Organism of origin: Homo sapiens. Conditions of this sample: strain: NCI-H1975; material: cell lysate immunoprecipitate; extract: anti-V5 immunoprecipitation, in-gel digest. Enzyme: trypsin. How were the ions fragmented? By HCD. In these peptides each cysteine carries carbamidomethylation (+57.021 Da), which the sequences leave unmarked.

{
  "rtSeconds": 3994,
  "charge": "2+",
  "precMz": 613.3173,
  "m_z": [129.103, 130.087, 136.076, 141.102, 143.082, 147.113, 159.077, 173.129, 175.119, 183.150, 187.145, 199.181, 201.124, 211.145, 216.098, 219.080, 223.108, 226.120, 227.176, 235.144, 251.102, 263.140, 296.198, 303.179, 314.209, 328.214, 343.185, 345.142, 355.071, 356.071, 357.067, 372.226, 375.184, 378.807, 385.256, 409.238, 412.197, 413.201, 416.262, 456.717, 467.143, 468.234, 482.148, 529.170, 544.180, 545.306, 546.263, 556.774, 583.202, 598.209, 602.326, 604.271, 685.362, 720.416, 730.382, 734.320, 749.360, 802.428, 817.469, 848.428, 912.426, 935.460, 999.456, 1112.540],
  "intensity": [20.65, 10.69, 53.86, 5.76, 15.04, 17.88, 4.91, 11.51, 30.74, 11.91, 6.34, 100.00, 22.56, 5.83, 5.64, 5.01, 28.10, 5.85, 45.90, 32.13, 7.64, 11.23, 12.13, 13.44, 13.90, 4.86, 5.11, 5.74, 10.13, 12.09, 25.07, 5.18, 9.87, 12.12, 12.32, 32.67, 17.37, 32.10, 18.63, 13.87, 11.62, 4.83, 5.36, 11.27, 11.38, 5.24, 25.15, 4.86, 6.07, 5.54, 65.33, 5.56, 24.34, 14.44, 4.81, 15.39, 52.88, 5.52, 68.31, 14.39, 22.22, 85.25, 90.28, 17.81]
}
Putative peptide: ILSYM[Oxidation]GELQR (secure)
Precursor mass error: +2.3 ppm | Explained intensity: 60% | Backbone bonds with an ion: 9 of 9 | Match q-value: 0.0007 | Observed mass: 1224.620 Da
Peak labels:
* 136.076 = immonium Y
* 173.129 = LS-28 internal
* 175.119 = y1
* 199.181 = a2
* 201.124 = LS internal
* 223.108 = SY-28 internal
* 227.176 = b2
* 251.102 = SY internal
* 296.198 = b3-18
* 303.179 = y2
* 314.209 = b3
* 343.185 = y6-64^2
* 375.184 = y6^2
* 416.262 = y3
* 456.717 = y7^2
* 545.306 = y4
* 556.774 = y9^2
* 602.326 = y5
* 685.362 = y6-64
* 749.360 = y6
* 848.428 = y7-64
* 912.426 = y7
* 935.460 = y8-64
* 999.456 = y8
* 1112.540 = y9